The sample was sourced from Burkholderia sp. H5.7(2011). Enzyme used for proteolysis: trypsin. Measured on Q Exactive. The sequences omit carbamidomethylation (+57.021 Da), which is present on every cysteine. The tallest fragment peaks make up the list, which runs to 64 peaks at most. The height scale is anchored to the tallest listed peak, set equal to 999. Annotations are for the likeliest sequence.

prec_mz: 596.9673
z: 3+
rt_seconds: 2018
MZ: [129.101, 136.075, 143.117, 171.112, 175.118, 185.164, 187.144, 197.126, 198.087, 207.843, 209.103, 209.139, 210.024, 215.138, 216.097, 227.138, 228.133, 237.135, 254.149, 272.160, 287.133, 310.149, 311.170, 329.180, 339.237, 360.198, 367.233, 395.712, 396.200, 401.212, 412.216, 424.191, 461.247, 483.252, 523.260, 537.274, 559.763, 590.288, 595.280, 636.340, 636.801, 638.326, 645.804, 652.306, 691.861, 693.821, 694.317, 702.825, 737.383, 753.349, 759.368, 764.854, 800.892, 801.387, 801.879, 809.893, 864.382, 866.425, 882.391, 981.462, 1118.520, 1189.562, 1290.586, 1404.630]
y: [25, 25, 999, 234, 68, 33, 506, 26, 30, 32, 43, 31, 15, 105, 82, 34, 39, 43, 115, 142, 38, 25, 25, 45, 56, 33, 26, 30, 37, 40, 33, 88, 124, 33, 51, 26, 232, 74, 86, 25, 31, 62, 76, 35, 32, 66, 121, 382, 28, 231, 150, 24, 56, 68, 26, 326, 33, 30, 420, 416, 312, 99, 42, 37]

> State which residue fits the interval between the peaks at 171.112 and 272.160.
Measured gap 101.048 versus residue mass 101.048: a match to threonine (T).

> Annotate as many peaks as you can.
175.118 y1
360.198 y3
461.247 y4
590.288 y5
753.349 y6
882.391 y7
981.462 y8
1118.520 y9
559.763 y9++
1189.562 y10
595.280 y10++
645.804 y11++
702.825 y12++
759.368 y13++
809.893 y14++
866.425 y15++
171.112 b2
272.160 b3
287.133 y5-NH3++
864.382 y7-H2O
636.801 y11-H2O++
693.821 y12-H2O++
694.317 y12-NH3++
800.892 y14-H2O++
254.149 b3-H2O
367.233 b4-H2O
395.712 b8-H2O++
396.200 b8-NH3++
143.117 a2
187.144 int. IT-CO
197.126 int. IT-H2O
198.087 int. NT-H2O
209.103 int. AH
209.139 int. HV-CO
215.138 int. IT
216.097 int. NT
228.133 int. IN
237.135 int. HV
310.149 int. TAH
311.170 int. TIN-H2O
329.180 int. TIN
424.191 int. NTAH
136.075 immonium Y
801.387 y14-H2O++ isotope

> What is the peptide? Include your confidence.
GITINTAHVEYETANR
Confidence in the match: firm

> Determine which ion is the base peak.
The m/z 143.117 peak is a2, meaning the first 2 residues (GI), charge 1+, minus CO.

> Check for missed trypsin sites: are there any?
There are none.